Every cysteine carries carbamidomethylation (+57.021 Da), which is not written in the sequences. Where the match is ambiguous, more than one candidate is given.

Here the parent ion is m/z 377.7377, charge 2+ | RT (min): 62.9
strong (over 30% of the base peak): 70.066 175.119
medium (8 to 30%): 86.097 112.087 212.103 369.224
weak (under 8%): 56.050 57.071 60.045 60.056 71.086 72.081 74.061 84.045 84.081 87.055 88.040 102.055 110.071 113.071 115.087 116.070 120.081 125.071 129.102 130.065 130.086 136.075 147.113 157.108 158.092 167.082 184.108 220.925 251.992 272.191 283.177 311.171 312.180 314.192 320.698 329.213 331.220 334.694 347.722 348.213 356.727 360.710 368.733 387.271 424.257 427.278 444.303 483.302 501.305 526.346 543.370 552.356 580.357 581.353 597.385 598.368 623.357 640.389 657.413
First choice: PGGVIRR
Match confidence: 95%
Could also be: nothing close
Chemical formula: C32H59N13O8
Intensity explained: 73%
Cleavages seen: 5 of 6
Stretches of unproven order: none
Explained peaks: [(70.066, "P immonium"), (72.081, "V immonium"), (86.097, "L/I immonium"), (112.087, "R-NH3 immonium"), (157.108, "y1-H2O"), (158.092, "y1-NH3"), (175.119, "y1"), (184.108, "a3"), (212.103, "b3"), (272.191, "y4 2+"), (283.177, "a4"), (311.171, "b4"), (314.192, "y2-NH3"), (320.698, "y6-NH3 2+"), (329.213, "y6 2+"), (331.220, "y2"), (368.733, "p-H2O 2+"), (369.224, "p-NH3 2+"), (424.257, "b5"), (427.278, "y3-NH3"), (444.303, "y3"), (526.346, "y4-NH3"), (543.370, "y4"), (580.357, "b6"), (640.389, "y6-NH3"), (657.413, "y6")]

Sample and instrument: The study's record names Homo sapiens and Mus musculus. Cleavage enzyme: trypsin. Spectrometer: Q Exactive.